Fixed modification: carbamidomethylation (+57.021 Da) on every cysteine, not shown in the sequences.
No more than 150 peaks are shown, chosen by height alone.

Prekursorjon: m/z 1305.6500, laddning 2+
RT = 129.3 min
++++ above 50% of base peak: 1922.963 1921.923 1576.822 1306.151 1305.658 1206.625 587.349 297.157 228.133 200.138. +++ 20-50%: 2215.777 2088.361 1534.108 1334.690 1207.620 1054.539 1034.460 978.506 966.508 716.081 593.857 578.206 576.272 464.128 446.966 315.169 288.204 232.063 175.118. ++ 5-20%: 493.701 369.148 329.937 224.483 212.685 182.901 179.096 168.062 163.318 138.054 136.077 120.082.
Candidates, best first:
  NLSFNITEDELKEVFEDAVEIR, probability 0.90
Mods: none; Chemical formula: C115H180N28O41; Calculated monoisotopic mass: 2609.2861 Da; Precursor error: -0.2 ppm; Backbone bonds with an ion: 10 of 21; Precursor neutral mass: 2609.285 Da
Identified fragments:
  175.118 y1
  288.204 y2
  587.349 y5
  978.506 y8
  1334.690 y11
  1576.822 y13
  1921.923 y16
  228.133 b2
  315.169 b3
  576.272 b5
  1034.460 b9
  297.157 b3-H2O
  200.138 a2
  120.082 imm(F)

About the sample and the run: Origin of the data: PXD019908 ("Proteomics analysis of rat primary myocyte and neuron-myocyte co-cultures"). The sample was sourced from Rattus norvegicus. The study asks how sympathetic neurons affect cardiomyocyte network dynamics and conduction, using neonatal rat cardiomyocyte monocultures and sympathetic stellate neuron–cardiomyocyte co-cultures. Label-free proteomics compared co-cultures with myocyte monocultures. Only the co-culture runs are in this set. The sample: material: neonatal cardiomyocyte and sympathetic neuron co-culture cells; treatment: co-culture with sympathetic stellate neurons. The sample was digested using trypsin. Instrument for these spectra: Q Exactive.